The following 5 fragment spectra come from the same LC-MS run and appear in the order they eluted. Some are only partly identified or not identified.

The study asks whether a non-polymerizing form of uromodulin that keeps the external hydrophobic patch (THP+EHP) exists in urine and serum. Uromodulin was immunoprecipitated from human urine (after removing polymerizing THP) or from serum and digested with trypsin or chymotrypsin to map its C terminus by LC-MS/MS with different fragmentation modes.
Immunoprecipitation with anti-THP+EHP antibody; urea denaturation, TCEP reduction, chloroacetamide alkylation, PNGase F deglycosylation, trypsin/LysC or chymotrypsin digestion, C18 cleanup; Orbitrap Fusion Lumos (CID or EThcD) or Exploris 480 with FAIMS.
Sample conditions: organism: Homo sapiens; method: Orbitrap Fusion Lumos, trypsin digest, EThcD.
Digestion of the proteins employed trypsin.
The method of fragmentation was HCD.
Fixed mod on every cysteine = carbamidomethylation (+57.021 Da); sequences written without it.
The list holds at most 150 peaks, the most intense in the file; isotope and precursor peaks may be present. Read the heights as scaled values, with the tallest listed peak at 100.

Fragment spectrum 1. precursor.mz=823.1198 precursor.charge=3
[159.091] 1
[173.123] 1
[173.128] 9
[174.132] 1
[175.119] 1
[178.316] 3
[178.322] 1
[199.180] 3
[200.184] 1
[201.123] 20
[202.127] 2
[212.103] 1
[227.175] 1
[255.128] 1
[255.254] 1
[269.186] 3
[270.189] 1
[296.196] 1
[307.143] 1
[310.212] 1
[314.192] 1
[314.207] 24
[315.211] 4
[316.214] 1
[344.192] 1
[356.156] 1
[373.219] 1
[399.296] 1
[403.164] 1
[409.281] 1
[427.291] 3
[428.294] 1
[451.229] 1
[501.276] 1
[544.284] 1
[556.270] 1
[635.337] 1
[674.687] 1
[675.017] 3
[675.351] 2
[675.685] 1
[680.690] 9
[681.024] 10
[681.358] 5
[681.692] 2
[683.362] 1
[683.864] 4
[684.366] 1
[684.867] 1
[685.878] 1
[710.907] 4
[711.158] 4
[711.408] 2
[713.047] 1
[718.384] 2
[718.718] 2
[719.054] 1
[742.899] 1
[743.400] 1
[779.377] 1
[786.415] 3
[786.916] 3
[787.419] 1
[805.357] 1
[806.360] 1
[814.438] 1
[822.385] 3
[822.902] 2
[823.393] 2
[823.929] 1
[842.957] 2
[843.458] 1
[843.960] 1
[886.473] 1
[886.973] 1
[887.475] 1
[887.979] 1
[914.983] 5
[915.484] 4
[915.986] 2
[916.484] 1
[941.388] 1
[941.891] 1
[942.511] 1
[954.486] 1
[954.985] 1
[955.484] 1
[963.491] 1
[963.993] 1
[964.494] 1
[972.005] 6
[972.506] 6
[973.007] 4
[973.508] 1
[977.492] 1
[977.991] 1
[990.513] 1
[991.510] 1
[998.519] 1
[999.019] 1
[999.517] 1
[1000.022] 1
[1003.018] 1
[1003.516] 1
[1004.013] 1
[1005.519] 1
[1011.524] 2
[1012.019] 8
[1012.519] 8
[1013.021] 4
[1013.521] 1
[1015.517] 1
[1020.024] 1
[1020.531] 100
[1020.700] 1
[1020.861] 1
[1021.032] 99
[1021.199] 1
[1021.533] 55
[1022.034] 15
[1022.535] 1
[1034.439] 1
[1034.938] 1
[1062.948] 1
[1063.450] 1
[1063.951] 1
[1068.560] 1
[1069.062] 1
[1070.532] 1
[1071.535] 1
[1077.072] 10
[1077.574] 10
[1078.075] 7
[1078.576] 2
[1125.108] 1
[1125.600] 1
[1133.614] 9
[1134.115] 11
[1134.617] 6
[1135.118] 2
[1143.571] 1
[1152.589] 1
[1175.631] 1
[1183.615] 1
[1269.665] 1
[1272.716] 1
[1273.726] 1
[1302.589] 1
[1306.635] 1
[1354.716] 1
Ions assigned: 175.119 [y1 +R], 373.219 [y3 +PT], 501.276 [y4 +Q], 544.284 [y9++], 685.878 [y12++ +GLI], 742.899 [y13++ +N], 786.415 [y14++ +S], 842.957 [y15++ +L], 886.473 [y16++ +S], 914.983 [y17++ +G], 972.005 [y18++ +N], 1020.531 [y19++ +P], 1077.072 [y20++ +I], 718.384 [y20+++], 1133.614 [y21++ +I], 201.123 [b2 +TV], 314.207 [b3 +I], 427.291 [b4 +I], 1070.532 [y9-NH3], 1183.615 [y10-NH3], 963.491 [y18-NH3++], 1011.524 [y19-H2O++], 1012.019 [y19-NH3++], 1068.560 [y20-NH3++], 1125.108 [y21-NH3++], 296.196 [b3-H2O], 409.281 [b4-H2O], 173.128 [a2], 399.296 [a4], 199.180 [internal II-CO], 212.103 [internal PN], 227.175 [internal II], 356.156 [internal PNGS], 556.270 [internal PNGSLS], 174.132 [a2 isotope], 200.184 [internal II-CO isotope], 202.127 [b2 isotope], 315.211 [b3 isotope], 316.214 [b3 2nd isotope], 428.294 [b4 isotope], 718.718 [y20+++ isotope], 719.054 [y20+++ 2nd isotope], 743.400 [y13++ isotope], 786.916 [y14++ isotope], 787.419 [y14++ 2nd isotope], 843.458 [y15++ isotope], 843.960 [y15++ 2nd isotope], 886.973 [y16++ isotope], 887.475 [y16++ 2nd isotope], 887.979 [y16++ 3rd isotope], 915.484 [y17++ isotope], 915.986 [y17++ 2nd isotope], 916.484 [y17++ 3rd isotope], 963.993 [y18-NH3++ isotope], 964.494 [y18-NH3++ 2nd isotope], 972.506 [y18++ isotope], 973.007 [y18++ 2nd isotope], 973.508 [y18++ 3rd isotope], 1012.519 [y19-NH3++ isotope], 1013.021 [y19-NH3++ 2nd isotope], 1013.521 [y19-NH3++ 3rd isotope], 1021.032 [y19++ isotope], 1021.533 [y19++ 2nd isotope], 1022.034 [y19++ 3rd isotope], 1069.062 [y20-NH3++ isotope], 1071.535 [y9-NH3 isotope], 1077.574 [y20++ isotope], 1078.075 [y20++ 2nd isotope], 1078.576 [y20++ 3rd isotope], 1125.600 [y21-NH3++ isotope], 1134.115 [y21++ isotope], 1134.617 [y21++ 2nd isotope], 1135.118 [y21++ 3rd isotope]
Suggested sequence: TVIIPNGSLSNGLITNTNRQPTR as its M+1 isotope, probability 0.85
Theoretical neutral mass: 2465.3350 Da; Explained intensity: 83%

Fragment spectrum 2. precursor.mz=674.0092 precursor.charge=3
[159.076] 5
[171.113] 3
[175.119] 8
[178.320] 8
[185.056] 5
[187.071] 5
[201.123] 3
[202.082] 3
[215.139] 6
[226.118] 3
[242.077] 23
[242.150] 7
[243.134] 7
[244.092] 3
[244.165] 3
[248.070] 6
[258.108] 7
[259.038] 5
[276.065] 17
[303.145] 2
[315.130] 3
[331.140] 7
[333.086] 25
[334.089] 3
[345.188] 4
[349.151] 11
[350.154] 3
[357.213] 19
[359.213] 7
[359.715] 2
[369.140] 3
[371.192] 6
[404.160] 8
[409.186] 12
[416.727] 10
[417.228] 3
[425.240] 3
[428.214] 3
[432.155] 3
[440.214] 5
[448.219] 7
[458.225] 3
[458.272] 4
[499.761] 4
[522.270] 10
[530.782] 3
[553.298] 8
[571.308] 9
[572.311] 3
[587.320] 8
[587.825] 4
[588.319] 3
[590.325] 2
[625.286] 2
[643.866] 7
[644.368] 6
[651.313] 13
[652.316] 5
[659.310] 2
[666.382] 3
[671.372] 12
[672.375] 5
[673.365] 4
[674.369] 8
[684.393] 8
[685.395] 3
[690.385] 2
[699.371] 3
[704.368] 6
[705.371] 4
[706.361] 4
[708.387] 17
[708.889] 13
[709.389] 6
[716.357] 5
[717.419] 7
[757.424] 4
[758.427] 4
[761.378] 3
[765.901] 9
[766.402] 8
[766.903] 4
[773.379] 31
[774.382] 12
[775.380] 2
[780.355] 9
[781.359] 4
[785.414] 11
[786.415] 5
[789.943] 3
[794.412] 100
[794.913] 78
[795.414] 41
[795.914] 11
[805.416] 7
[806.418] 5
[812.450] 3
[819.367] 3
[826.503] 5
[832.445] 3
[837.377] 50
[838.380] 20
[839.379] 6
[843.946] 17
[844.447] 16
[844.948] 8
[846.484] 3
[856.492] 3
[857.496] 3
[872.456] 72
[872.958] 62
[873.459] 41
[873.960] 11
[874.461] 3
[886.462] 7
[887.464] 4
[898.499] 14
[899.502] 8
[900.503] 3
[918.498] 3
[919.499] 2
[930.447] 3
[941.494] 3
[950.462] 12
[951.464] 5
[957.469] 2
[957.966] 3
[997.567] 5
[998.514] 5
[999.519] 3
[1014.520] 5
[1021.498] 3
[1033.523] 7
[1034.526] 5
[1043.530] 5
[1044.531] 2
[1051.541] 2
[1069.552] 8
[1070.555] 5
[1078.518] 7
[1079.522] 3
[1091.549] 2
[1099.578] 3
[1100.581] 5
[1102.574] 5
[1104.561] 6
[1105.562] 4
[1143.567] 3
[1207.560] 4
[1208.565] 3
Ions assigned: 175.119 [y1 +R], 409.186 [y3 +SM[Oxidation]], 522.270 [y4 +L], 651.313 [y5 +E], 780.355 [y6 +E], 837.377 [y7 +G], 950.462 [y8 +L], 1021.498 [y9 +A], 1078.518 [y10 +G], 1207.560 [y11 +E], 243.134 [b2 +LE], 371.192 [b3 +Q], 458.225 [b4 +S], 571.308 [b5 +L], 684.393 [b6 +I], 812.450 [b7 +Q], 941.494 [b8 +E], 998.514 [b9 +G], 1069.552 [b10 +A], 345.188 [y3-CH4SO], 458.272 [y4-CH4SO], 716.357 [y6-CH4SO], 773.379 [y7-CH4SO], 819.367 [y7-H2O], 886.462 [y8-CH4SO], 1014.520 [y10-CH4SO], 1143.567 [y11-CH4SO], 659.310 [y12-H2O++], 440.214 [b4-H2O], 553.298 [b5-H2O], 666.382 [b6-H2O], 1051.541 [b10-H2O], 215.139 [a2], 242.150 [internal GAL], 258.108 [internal EGA], 315.130 [internal QEG], 428.214 [internal IQEG], 572.311 [b5 isotope], 652.316 [y5 isotope], 685.395 [b6 isotope], 774.382 [y7-CH4SO isotope], 775.380 [y7-CH4SO 2nd isotope], 781.359 [y6 isotope], 838.380 [y7 isotope], 839.379 [y7 2nd isotope], 887.464 [y8-CH4SO isotope], 951.464 [y8 isotope], 999.519 [b9 isotope], 1070.555 [b10 isotope], 1079.522 [y10 isotope], 1208.565 [y11 isotope]
Suggested sequence: LEQSLIQEGALGEELSM[Oxidation]R as its M+1 isotope, probability 0.50; or IEQSLIQEGALGEELSM[Oxidation]R as its M+1 isotope, probability 0.50
Leucine and isoleucine cannot be told apart here.

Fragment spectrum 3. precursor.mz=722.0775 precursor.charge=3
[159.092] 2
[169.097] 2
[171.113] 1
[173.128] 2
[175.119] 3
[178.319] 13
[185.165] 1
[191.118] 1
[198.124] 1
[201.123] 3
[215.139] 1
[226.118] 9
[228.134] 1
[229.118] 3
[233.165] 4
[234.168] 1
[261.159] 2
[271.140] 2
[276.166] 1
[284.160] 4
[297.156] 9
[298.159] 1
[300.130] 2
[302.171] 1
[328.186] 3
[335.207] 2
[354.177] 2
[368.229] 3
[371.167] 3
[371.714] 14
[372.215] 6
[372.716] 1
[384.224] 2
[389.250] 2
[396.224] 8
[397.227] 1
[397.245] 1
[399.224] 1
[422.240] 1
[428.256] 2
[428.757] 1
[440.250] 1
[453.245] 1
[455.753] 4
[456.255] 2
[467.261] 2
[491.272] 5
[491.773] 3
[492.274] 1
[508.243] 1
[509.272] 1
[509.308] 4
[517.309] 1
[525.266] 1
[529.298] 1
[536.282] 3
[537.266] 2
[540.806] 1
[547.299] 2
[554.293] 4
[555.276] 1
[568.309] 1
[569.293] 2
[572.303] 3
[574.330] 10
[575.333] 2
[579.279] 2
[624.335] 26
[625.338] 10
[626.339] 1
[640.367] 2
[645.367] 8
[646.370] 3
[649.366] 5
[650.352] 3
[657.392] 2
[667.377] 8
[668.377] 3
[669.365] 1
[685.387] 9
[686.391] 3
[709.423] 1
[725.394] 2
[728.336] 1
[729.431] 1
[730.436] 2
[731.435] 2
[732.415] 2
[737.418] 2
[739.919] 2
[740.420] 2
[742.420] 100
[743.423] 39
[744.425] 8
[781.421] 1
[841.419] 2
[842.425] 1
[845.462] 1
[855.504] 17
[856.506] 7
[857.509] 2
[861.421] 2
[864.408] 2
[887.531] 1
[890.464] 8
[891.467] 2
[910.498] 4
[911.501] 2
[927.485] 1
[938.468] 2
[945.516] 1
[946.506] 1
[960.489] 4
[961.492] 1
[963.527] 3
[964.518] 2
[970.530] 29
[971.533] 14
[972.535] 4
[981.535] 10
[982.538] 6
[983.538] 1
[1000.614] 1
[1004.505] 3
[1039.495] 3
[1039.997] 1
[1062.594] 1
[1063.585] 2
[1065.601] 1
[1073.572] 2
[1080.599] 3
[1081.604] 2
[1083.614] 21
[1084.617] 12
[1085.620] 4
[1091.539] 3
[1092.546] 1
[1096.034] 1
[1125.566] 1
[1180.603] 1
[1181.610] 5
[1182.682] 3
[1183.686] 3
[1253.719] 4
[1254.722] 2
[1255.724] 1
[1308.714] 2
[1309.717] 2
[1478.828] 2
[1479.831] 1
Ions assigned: 175.119 [y1 +R], 276.166 [y2 +T], 389.250 [y3 +I], 517.309 [y4 +Q], 574.330 [y5 +G], 645.367 [y6 +A], 742.420 [y7 +P], 371.714 [y7++], 855.504 [y8 +L], 428.256 [y8++], 970.530 [y9 +D], 1083.614 [y10 +I], 1182.682 [y11 +V], 1253.719 [y12 +A], 1478.828 [y14 +PQ], 739.919 [y14++], 201.123 [b2 +LS], 302.171 [b3 +T], 529.298 [b5 +IN], 685.387 [b7 +GV], 910.498 [b9 +PQ], 981.535 [b10 +A], 1080.599 [b11 +V], 1308.714 [b13 +ID], 725.394 [y7-NH3], 1065.601 [y10-H2O], 284.160 [b3-H2O], 397.245 [b4-H2O], 568.309 [b6-H2O], 569.293 [b6-NH3], 667.377 [b7-H2O], 963.527 [b10-H2O], 1062.594 [b11-H2O], 1063.585 [b11-NH3], 173.128 [a2], 657.392 [a7], 169.097 [internal PA], 171.113 [internal AV], 198.124 [internal PQ-CO], 215.139 [internal TI], 226.118 [internal PQ], 228.134 [internal IN], 229.118 [internal ID], 271.140 [internal NGV], 297.156 [internal PQA], 328.186 [internal VID], 354.177 [internal PAGQ], 384.224 [internal INGV], 396.224 [internal VPQA], 399.224 [internal AVID], 467.261 [internal PAGQI], 509.308 [internal PQAVI], 624.335 [internal PQAVID], 298.159 [internal PQA isotope], 372.215 [y7++ isotope], 372.716 [y7++ 2nd isotope], 397.227 [internal VPQA isotope], 428.757 [y8++ isotope], 575.333 [y5 isotope], 625.338 [internal PQAVID isotope], 626.339 [internal PQAVID 2nd isotope], 646.370 [y6 isotope], 668.377 [b7-H2O isotope], 686.391 [b7 isotope], 740.420 [y14++ isotope], 743.423 [y7 isotope], 744.425 [y7 2nd isotope], 856.506 [y8 isotope], 857.509 [y8 2nd isotope], 911.501 [b9 isotope], 971.533 [y9 isotope], 972.535 [y9 2nd isotope], 982.538 [b10 isotope], 983.538 [b10 2nd isotope], 1081.604 [b11 isotope], 1084.617 [y10 isotope], 1085.620 [y10 2nd isotope], 1183.686 [y11 isotope], 1254.722 [y12 isotope], 1255.724 [y12 2nd isotope], 1309.717 [b13 isotope], 1479.831 [y14 isotope]
Suggested sequence: LSTINGVPQAVIDLPAGQITR as its M+1 isotope, probability 0.99
Theoretical neutral mass: 2162.2059 Da; Explained intensity: 77%

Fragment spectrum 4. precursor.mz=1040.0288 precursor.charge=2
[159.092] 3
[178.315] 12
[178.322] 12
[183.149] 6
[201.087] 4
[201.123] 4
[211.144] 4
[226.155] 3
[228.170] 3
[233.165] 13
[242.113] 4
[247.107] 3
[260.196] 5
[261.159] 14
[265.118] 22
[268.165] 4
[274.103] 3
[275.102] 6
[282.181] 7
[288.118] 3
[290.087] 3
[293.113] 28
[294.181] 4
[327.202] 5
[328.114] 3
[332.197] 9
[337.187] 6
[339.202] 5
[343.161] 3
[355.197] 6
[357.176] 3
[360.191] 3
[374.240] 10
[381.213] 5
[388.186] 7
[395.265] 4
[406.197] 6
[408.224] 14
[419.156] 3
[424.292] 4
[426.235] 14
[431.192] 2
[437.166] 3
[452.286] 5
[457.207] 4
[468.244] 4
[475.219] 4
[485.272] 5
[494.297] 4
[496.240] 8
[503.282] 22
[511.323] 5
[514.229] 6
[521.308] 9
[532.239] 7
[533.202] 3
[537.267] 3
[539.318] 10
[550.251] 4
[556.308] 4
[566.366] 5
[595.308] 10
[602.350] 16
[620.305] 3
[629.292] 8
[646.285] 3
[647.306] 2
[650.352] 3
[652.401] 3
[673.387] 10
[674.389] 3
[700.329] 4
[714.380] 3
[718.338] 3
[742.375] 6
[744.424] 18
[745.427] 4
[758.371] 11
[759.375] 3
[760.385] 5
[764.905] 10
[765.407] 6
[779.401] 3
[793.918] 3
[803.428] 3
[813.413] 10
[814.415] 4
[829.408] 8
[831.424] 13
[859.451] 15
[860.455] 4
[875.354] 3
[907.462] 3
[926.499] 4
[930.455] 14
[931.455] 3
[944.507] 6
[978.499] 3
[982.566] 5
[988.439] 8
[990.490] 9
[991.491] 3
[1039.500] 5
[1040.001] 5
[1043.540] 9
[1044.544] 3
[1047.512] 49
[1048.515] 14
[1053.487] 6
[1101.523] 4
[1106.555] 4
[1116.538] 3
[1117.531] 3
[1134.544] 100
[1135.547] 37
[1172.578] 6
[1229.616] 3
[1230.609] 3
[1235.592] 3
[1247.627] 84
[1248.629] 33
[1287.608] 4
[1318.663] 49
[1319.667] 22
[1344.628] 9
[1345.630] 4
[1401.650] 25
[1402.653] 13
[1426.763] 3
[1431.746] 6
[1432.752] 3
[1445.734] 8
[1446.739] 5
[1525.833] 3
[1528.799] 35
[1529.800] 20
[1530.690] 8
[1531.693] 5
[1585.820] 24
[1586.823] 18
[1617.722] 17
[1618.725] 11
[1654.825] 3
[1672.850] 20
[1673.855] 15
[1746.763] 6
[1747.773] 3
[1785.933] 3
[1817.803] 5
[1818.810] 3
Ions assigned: 260.196 [y2 +IK], 374.240 [y3 +N], 503.282 [y4 +E], 602.350 [y5 +V], 673.387 [y6 +A], 744.424 [y7 +A], 859.451 [y8 +D], 990.490 [y9 +M], 1047.512 [y10 +G], 1134.544 [y11 +S], 1247.627 [y12 +L], 1318.663 [y13 +A], 1431.746 [y14 +L], 1528.799 [y15 +P], 764.905 [y15++], 1585.820 [y16 +G], 1672.850 [y17 +S], 1785.933 [y18 +L], 293.113 [b2 +EY], 406.197 [b3 +L], 550.251 [b5 +SG], 647.306 [b6 +P], 760.385 [b7 +L], 831.424 [b8 +A], 944.507 [b9 +L], 485.272 [y4-H2O], 1116.538 [y11-H2O], 1229.616 [y12-H2O], 275.102 [b2-H2O], 388.186 [b3-H2O], 475.219 [b4-H2O], 532.239 [b5-H2O], 629.292 [b6-H2O], 742.375 [b7-H2O], 813.413 [b8-H2O], 926.499 [b9-H2O], 265.118 [a2], 803.428 [a8], 183.149 [internal PL-CO], 201.123 [internal LS], 211.144 [internal PL], 242.113 [internal SGP], 268.165 [internal GPL], 282.181 [internal PLA], 339.202 [internal GPLA], 343.161 [internal VEN], 355.197 [internal LSGP], 357.176 [internal ENI], 395.265 [internal PLAL], 539.318 [internal PLALSG], 674.389 [y6 isotope], 745.427 [y7 isotope], 765.407 [y15++ isotope], 814.415 [b8-H2O isotope], 860.455 [y8 isotope], 991.491 [y9 isotope], 1048.515 [y10 isotope], 1135.547 [y11 isotope], 1230.609 [y12-H2O isotope], 1248.629 [y12 isotope], 1319.667 [y13 isotope], 1432.752 [y14 isotope], 1529.800 [y15 isotope], 1586.823 [y16 isotope], 1673.855 [y17 isotope]
Suggested sequence: EYLSGPLALSGMDAAVENIK as its M+1 isotope, probability 0.99
Theoretical neutral mass: 2077.0402 Da; Explained intensity: 64%

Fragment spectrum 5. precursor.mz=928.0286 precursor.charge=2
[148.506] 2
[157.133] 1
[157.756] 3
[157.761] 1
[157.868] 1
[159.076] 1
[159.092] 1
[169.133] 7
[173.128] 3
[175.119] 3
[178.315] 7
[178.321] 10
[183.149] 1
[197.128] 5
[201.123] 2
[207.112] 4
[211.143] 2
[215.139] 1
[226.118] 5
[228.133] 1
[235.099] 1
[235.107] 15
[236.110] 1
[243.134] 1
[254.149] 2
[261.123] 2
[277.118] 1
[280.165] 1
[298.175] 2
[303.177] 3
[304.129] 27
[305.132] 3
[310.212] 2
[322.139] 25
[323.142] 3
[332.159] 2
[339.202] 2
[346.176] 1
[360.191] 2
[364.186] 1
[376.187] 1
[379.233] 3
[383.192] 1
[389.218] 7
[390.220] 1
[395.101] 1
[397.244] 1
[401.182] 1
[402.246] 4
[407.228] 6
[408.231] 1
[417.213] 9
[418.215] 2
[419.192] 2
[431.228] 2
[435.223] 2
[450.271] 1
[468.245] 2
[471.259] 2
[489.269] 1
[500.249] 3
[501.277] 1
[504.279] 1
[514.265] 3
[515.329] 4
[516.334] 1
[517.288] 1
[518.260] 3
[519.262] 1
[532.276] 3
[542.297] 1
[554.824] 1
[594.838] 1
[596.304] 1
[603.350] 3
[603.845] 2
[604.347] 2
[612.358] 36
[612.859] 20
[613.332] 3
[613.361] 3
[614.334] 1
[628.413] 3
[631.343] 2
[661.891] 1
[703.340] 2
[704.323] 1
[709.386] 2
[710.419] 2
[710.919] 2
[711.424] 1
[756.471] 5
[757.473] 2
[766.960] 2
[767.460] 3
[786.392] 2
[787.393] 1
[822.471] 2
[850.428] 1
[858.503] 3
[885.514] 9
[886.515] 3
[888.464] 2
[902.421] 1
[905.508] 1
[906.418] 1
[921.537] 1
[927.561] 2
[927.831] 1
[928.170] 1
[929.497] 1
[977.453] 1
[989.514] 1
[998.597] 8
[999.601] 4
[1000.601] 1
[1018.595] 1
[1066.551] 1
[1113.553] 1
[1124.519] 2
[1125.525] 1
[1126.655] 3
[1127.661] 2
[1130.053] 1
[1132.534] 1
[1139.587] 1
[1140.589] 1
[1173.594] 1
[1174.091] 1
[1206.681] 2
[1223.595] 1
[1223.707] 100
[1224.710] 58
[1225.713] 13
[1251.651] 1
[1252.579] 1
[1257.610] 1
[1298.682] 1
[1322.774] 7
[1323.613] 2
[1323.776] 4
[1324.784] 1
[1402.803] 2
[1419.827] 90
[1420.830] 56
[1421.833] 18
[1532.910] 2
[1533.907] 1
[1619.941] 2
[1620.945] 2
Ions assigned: 175.119 [y1 +R], 303.177 [y2 +Q], 402.246 [y3 +V], 515.329 [y4 +L], 628.413 [y5 +L], 756.471 [y6 +Q], 885.514 [y7 +E], 998.597 [y8 +L], 1126.655 [y9 +Q], 1223.707 [y10 +P], 612.358 [y10++], 1322.774 [y11 +V], 661.891 [y11++], 1419.827 [y12 +P], 710.419 [y12++], 1532.910 [y13 +L], 766.960 [y13++], 1619.941 [y14 +S], 235.107 [b2 +YA], 322.139 [b3 +S], 435.223 [b4 +L], 532.276 [b5 +P], 631.343 [b6 +V], 554.824 [y9-H2O++], 1206.681 [y10-NH3], 603.350 [y10-H2O++], 1402.803 [y12-NH3], 304.129 [b3-H2O], 417.213 [b4-H2O], 514.265 [b5-H2O], 613.332 [b6-H2O], 207.112 [a2], 407.228 [a4], 504.279 [a5], 159.076 [internal AS], 169.133 [internal PV-CO], 173.128 [internal SL-CO], 183.149 [internal LP-CO], 197.128 [internal PV], 201.123 [internal SL], 211.143 [internal LP], 215.139 [internal LE-CO], 226.118 [internal PQ], 228.133 [internal VQ], 243.134 [internal LE], 280.165 [internal SLP-H2O], 298.175 [internal SLP], 310.212 [internal LPV], 339.202 [internal PQL], 397.244 [internal SLPV], 468.245 [internal PQLE], 596.304 [internal PQLEQ], 709.386 [internal PQLEQL], 236.110 [b2 isotope], 305.132 [b3-H2O isotope], 323.142 [b3 isotope], 408.231 [a4 isotope], 418.215 [b4-H2O isotope], 516.334 [y4 isotope], 612.859 [y10++ isotope], 613.361 [y10++ 2nd isotope], 614.334 [b6-H2O isotope], 710.919 [y12++ isotope], 711.424 [y12++ 2nd isotope], 757.473 [y6 isotope], 767.460 [y13++ isotope], 886.515 [y7 isotope], 999.601 [y8 isotope], 1000.601 [y8 2nd isotope], 1127.661 [y9 isotope], 1224.710 [y10 isotope], 1225.713 [y10 2nd isotope], 1323.776 [y11 isotope], 1324.784 [y11 2nd isotope], 1420.830 [y12 isotope], 1421.833 [y12 2nd isotope], 1533.907 [y13 isotope], 1620.945 [y14 isotope]
Suggested sequence: YASLPVPQLEQLLVQR as its M+1 isotope, probability 0.99
Theoretical neutral mass: 1853.0411 Da; Explained intensity: 84%